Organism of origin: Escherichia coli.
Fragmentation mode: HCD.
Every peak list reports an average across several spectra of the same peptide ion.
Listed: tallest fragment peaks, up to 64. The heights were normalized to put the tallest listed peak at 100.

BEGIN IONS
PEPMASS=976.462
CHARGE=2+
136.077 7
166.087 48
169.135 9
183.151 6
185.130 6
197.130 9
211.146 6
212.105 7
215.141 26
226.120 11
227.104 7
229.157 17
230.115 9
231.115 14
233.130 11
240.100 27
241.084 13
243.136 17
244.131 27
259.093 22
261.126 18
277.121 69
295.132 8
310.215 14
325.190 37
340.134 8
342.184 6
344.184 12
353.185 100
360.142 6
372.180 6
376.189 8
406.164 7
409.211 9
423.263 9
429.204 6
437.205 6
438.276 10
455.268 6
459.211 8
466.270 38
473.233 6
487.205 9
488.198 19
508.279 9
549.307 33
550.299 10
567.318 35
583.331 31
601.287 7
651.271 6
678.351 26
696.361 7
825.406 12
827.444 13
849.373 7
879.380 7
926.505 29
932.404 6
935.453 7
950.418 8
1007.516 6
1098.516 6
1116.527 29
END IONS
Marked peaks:
ion	m/z
Imm-Y	136.077
y1	166.087
int(AL)	185.130
int(LT-H2O)	197.130
a2	212.105
int(LT)	215.141
b2	240.100
int(EE-H2O)	241.084
int(LE)	243.136
int(EE)	259.093
y2-H2O	277.121
y2	295.132
a3	325.190
int(LTE)	344.184
b3	353.185
int(TEE)	360.142
int(LEE)	372.180
y3-H2O	406.164
int(DALE)	429.204
a4	438.276
b4	466.270
int(LTEE)	473.233
int(TEEQ)	488.198
b5-H2O	549.307
b5	567.318
b6-H2O	678.351
b6	696.361
b7	825.406
b8-H2O	935.453
b9-H2O	1098.516
b9	1116.527
Best match: Q(pyro)QILTEEQYLDALEEF
Confidence: confident
Alternative assignments: nothing close
Modified residues: cyclisation to pyroglutamate on Q1
Molecular formula: C88H130N18O32
Bond coverage: 9 of 15
Source protein: DNA-directed RNA polymerase subunit beta' (rpoC, P0A8T7)
Position in protein: 157-172
Protein's organism: Escherichia coli